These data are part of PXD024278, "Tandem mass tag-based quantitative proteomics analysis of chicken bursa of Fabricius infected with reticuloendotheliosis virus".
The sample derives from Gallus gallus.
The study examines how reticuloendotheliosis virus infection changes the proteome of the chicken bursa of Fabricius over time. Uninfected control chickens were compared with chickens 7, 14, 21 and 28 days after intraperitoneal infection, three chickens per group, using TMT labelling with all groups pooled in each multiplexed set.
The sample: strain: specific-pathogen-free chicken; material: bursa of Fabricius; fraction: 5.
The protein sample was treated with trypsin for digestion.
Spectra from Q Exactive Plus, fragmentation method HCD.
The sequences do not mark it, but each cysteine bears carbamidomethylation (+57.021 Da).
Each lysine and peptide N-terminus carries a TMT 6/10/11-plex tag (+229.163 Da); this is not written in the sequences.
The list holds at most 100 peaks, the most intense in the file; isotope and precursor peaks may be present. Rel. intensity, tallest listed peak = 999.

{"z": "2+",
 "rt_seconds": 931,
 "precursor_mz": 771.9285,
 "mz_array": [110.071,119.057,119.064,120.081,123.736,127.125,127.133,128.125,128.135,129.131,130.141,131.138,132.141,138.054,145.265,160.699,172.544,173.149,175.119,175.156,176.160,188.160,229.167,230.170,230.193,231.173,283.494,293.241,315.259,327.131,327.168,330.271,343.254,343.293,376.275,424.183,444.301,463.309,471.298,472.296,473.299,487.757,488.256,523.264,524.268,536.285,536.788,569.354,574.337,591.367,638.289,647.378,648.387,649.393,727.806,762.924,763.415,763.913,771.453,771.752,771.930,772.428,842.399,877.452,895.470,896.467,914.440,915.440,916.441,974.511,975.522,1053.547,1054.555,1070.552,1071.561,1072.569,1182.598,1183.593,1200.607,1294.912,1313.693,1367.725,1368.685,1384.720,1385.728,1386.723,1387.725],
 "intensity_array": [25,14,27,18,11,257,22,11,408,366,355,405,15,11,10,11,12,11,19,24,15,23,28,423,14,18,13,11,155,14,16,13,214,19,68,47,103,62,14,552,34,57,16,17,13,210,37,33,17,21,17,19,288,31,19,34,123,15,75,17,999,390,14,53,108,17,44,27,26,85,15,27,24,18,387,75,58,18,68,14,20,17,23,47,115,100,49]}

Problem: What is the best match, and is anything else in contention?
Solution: {"IEPPNDGQSK": "firm"}

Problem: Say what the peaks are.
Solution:
y1	376.28
y2	463.31
y3	591.37
y4	648.39
y5	763.42
y6	877.45
y7	974.51
y7^2	487.76
y8	1071.56
y8^2	536.29
y9	1200.61
b1	343.25
b2	472.30
b3	569.35
b6	895.47
y3-NH3	574.34
y8-H2O	1053.55
y9-H2O	1182.60
a1	315.26
a2	444.30
p-H2O^2	762.92
p^2	771.93
int. PND	327.13
int. PPND	424.18
cleaved tag	230.17
tag reporter	127.13
tag reporter	127.13
tag reporter	128.13
tag reporter	128.14
tag reporter	129.13
tag reporter	130.14
tag reporter	131.14
tag reporter iso1	132.14
cleaved tag iso1	231.17
b2 iso1	473.30
y7^2 iso1	488.26
y8^2 iso1	536.79
y4 iso1	649.39
p^2 iso1	772.43
b6 iso1	896.47
y7 iso1	975.52
y8-H2O iso1	1054.56
y8 iso1	1072.57
y9-H2O iso1	1183.59

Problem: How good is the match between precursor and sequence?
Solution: Compared with the calculated m/z (771.9300), the error amounts to -2.0 ppm.